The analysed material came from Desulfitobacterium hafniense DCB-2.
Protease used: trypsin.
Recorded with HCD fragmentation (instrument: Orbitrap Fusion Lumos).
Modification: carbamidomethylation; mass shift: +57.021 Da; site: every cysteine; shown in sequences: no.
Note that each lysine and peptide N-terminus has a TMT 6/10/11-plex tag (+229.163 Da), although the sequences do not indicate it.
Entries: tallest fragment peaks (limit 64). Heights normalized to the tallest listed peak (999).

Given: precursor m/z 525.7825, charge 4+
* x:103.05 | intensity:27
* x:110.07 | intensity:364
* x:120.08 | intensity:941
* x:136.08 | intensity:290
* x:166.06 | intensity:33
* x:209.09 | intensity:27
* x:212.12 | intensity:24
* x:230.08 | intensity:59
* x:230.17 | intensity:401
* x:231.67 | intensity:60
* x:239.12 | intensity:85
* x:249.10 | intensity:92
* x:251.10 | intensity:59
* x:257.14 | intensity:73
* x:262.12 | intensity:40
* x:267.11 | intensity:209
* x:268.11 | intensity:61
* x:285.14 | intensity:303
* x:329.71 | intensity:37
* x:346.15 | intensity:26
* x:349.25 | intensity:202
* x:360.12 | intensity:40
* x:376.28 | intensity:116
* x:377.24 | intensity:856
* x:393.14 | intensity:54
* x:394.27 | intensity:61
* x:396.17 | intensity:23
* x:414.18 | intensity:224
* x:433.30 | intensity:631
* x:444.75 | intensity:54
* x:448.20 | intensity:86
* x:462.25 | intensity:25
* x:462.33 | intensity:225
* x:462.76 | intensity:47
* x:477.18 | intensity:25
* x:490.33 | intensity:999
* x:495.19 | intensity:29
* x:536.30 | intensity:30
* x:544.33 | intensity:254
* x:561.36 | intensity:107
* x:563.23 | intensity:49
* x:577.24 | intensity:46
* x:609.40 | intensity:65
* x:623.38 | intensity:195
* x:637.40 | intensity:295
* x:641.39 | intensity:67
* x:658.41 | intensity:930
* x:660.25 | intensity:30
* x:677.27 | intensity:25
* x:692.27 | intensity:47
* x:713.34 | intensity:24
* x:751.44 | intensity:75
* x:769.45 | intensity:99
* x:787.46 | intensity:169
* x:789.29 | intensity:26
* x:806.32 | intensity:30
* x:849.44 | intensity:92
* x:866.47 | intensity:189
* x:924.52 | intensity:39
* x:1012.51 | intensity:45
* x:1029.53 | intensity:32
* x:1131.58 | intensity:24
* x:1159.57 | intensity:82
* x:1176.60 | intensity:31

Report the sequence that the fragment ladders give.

Precursor m/z 525.7825 at 4+ works out to 2099.101 Da neutral mass.

y series, read from the C-terminus, beginning at water plus a proton (19.018):
y1 376.28: +357.26 = K(+229.16)
y2 433.30: +57.02 = G
y3 561.36: +128.06 = Q
y4 658.41: +97.05 = P
y5 787.46: +129.05 = E
y6 924.52: +137.06 = H
Going from the last y ion to the whole peptide (MH+): 1175.59 = residues not identified by this step

We read the b series from the N-terminus, starting from a proton (1.007):
b1 377.24: +376.23 = F with the terminal +229.16
b2 490.33: +113.09 = L/I
b3 637.40: +147.07 = F
b4 751.44: +114.04 = N
b5 866.47: +115.03 = D
b6 1029.53: +163.06 = Y
b7 1176.60: +147.07 = F

Match = FIFNDYFHEPQGK, mass (calc.) = 2099.088 Da. Note that the steps do not separate L from I.

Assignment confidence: 99%
Interpreted peaks: b2 = 490.33, Imm-F = 120.08, y4 = 658.41, b1 = 377.24, y2 = 433.30, intact tag = 230.17, Imm-H = 110.07, int FH = 285.14, b3 = 637.40, Imm-Y = 136.08, y3-NH3 = 544.33, a2 = 462.33, int FHE = 414.18, int HE = 267.11, a1 = 349.25, b5 = 866.47, y5 = 787.46, y1 = 376.28, y3 = 561.36, y5-H2O = 769.45, b5-NH3 = 849.44, int HE-H2O = 249.10, int YFH = 448.20, int HE-CO = 239.12, b7-NH3 = 1159.57, b4 = 751.44, int FH-CO = 257.14, y4-NH3 = 641.39, a3 = 609.40, int ND = 230.08, int NDY = 393.14, int DYFH = 563.23, y6++ = 462.76, int YFHE = 577.24, b6-NH3 = 1012.51, int FN = 262.12, y6 = 924.52, y4++ = 329.71, b6 = 1029.53, b7 = 1176.60, y7++ = 536.30, b9-NH3++ = 713.34, int FHE-H2O = 396.17